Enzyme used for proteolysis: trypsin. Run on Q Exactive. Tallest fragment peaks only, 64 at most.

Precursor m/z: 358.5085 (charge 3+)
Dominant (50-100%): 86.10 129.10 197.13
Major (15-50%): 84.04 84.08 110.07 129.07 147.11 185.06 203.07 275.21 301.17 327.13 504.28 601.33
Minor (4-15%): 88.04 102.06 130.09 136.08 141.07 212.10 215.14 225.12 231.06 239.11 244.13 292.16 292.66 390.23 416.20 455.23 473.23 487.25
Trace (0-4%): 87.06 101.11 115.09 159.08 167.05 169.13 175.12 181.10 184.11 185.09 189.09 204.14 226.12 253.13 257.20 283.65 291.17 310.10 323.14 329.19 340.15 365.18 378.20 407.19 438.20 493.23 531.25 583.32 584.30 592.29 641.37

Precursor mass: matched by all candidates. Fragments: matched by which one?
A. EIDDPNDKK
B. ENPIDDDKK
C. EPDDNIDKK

EIDDPNDKK, candidate A. Ion matches (b and y): 7 for A, 4 for B and 3 for C.

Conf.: firm, 99%
Annotation: imm E-H2O (84.04), imm K-NH3 (84.08), imm L/I (86.10), imm N (87.06), imm D (88.04), imm K (101.11), a1 (102.06), y1-H2O (129.10), y1-NH3 (130.09), y1 (147.11), a2 (215.14), b2-H2O (225.12), y4-NH3++ (244.13), y2-H2O (257.20), y2 (275.21), y5-H2O++ (292.16), y5-NH3++ (292.66), y5++ (301.17), internal-DPN (327.13), b3-H2O (340.15), y3 (390.23), y7-H2O++ (407.19), y7++ (416.20), y4-NH3 (487.25), y4 (504.28), y5-H2O (583.32), y5-NH3 (584.30), y5 (601.33)